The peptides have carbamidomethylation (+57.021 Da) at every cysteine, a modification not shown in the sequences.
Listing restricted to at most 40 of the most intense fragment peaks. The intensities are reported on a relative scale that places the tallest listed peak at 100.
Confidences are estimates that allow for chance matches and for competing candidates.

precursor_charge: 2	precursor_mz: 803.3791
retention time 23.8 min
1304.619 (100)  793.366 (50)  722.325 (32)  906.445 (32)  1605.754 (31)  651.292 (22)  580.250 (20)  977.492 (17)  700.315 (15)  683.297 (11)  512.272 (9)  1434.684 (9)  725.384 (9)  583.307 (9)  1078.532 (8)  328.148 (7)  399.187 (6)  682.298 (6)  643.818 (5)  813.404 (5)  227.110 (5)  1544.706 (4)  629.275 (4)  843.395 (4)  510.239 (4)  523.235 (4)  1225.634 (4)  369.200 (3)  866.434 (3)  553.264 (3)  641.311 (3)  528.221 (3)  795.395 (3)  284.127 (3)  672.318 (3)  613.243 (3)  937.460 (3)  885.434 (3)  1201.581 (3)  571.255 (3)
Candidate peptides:
1. ATEPETAIAAAGTSCR: 0.99
Modifications: only the fixed ones; Chemical formula: C64H108N20O26S; Theoretical neutral mass: 1604.7464 Da; Taxon: Flavobacterium johnsoniae; Stretches of unproven order: A1-E3, T13-R16
Fragment annotation:
1304.619 (100)(y13)  793.366 (50)(y8)  722.325 (32)(y7)  906.445 (32)(y9)  1605.754 (31)(prec)  651.292 (22)(y6)  580.250 (20)(y5)  977.492 (17)(y10)  700.315 (15)(b7)  683.297 (11)(unknown)  512.272 (9)(int(PETAI))  1434.684 (9)(unknown)  725.384 (9)(unknown)  583.307 (9)(int(PETAIA))  1078.532 (8)(y11)  328.148 (7)(int(TEP))  399.187 (6)(b4)  682.298 (6)(b7-H2O)  643.818 (5)(y13-H2O++)  813.404 (5)(b8)  227.110 (5)(unknown)  1544.706 (4)(unknown)  629.275 (4)(b6)  843.395 (4)(unknown)  510.239 (4)(unknown)  523.235 (4)(y4)  1225.634 (4)(unknown)  369.200 (3)(unknown)  866.434 (3)(b9-H2O)  553.264 (3)(unknown)  641.311 (3)(unknown)  528.221 (3)(b5)  795.395 (3)(b8-H2O)  284.127 (3)(b3-H2O)  672.318 (3)(a7)  613.243 (3)(unknown)  937.460 (3)(b10-H2O)  885.434 (3)(unknown)  1201.581 (3)(unknown)  571.255 (3)(unknown)

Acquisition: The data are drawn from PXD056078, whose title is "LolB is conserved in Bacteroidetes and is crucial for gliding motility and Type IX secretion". Origin (species): Flavobacterium johnsoniae. Protein digestion was performed with trypsin. Measured on timsTOF Pro.